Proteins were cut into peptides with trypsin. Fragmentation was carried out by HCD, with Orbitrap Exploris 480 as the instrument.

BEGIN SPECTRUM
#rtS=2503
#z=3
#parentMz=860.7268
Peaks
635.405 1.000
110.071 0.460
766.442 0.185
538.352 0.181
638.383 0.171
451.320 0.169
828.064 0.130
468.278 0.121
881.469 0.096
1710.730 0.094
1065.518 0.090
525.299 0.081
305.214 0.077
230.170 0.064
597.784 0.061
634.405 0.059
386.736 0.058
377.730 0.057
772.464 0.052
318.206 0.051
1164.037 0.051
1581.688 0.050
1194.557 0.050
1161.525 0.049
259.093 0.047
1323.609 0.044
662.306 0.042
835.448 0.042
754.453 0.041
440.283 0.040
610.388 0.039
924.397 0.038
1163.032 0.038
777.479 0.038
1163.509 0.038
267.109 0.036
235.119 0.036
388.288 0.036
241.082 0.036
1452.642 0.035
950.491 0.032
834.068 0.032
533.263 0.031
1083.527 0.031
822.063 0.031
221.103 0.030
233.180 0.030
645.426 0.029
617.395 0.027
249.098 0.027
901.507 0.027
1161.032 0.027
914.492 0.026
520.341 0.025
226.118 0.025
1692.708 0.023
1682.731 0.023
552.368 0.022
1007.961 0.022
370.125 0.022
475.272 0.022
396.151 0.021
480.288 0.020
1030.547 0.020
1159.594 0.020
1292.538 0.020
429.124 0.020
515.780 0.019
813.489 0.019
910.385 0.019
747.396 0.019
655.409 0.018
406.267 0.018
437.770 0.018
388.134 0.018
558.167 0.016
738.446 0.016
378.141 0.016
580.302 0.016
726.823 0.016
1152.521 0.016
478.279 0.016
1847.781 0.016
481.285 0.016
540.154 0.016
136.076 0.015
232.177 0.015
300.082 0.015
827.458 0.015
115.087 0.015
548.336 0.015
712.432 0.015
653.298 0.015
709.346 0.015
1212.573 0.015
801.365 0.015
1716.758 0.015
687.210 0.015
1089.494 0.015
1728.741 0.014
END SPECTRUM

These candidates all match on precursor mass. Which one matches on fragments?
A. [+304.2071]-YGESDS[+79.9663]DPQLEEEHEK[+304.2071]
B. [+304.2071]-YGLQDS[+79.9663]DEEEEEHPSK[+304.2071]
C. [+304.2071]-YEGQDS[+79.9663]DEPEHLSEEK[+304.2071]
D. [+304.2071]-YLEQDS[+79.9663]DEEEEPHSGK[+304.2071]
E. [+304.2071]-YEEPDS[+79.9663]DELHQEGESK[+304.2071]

Option: B; peptide: [+304.2071]-YGLQDS[+79.9663]DEEEEEHPSK[+304.2071].

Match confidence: 99%
Fragment ions: 110.071 immonium H, 136.076 immonium Y, 235.119 int. HP, 241.082 int. EE-H2O, 249.098 int. EH-H2O, 259.093 int. EE, 267.109 int. EH, 305.214 intact tag, 318.206 y3++, 370.125 int. EEE-H2O, 377.730 y4-H2O++, 378.141 int. EEH-H2O, 386.736 y4++, 388.134 int. EEE, 396.151 int. EEH, 440.283 a1, 451.320 y1, 468.278 b1, 515.780 y6++, 520.341 y2-H2O, 525.299 b2, 538.352 y2, 580.302 y7++, 610.388 a3, 617.395 y3-H2O, 635.405 y3, 638.383 b3, 709.346 y9++, 738.446 a4, 754.453 y4-H2O, 766.442 b4, 772.464 y4, 801.365 y11-H3PO4++, 828.064 precursor-H3PO4+++, 881.469 b5, 901.507 y5, 924.397 b13-H3PO4++, 950.491 b6-H3PO4, 1007.961 y15-H3PO4++, 1030.547 y6, 1065.518 b7-H3PO4, 1159.594 y7, 1194.557 b8-H3PO4, 1292.538 b8, 1323.609 b9-H3PO4, 1452.642 b10-H3PO4, 1581.688 b11-H3PO4, 1710.730 b12-H3PO4, 1716.758 y12-H3PO4, 1847.781 b13-H3PO4